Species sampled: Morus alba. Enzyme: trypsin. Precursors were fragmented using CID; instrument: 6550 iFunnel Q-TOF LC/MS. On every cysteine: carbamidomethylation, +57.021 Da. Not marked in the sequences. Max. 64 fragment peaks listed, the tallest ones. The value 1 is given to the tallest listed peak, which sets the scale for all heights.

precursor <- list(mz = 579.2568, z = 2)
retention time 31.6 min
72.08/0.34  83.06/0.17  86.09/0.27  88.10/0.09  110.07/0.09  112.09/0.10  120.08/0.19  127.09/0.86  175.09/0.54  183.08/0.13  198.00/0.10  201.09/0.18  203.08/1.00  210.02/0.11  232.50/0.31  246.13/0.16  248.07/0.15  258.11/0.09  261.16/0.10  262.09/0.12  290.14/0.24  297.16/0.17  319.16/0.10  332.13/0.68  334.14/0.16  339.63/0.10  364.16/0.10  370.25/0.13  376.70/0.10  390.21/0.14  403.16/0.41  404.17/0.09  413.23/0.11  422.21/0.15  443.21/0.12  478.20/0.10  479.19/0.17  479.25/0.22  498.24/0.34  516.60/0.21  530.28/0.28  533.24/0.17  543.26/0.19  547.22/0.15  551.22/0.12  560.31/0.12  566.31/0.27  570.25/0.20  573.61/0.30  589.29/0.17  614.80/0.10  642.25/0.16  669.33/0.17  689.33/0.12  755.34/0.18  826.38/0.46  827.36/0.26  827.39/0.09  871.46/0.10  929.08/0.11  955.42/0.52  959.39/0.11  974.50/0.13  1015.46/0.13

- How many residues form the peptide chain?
  Peptide length = 10 residues.

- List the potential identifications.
  AMEALYDCGK
Est. probability: 0.90
Alternatives: none in contention

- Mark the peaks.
  immonium L/I 86.09; a2 175.09; b2 203.08; b3 332.13; y3 364.16; b4 403.16; y8^2 478.20; y4 479.19; b5-H2O 498.24; prec-H2O^2 570.25; y5 642.25; y6 755.34; y7 826.38; y8 955.42

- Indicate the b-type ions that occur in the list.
  b2, b3 and b4.

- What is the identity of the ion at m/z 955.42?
  The m/z 955.42 peak is y8, meaning the last 8 residues (EALYDCGK), charge 1+.

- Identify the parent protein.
  Aldo-keto reductase family 4 member C10 (L484_016980, W9QG57, Morus notabilis), residues 141 to 150.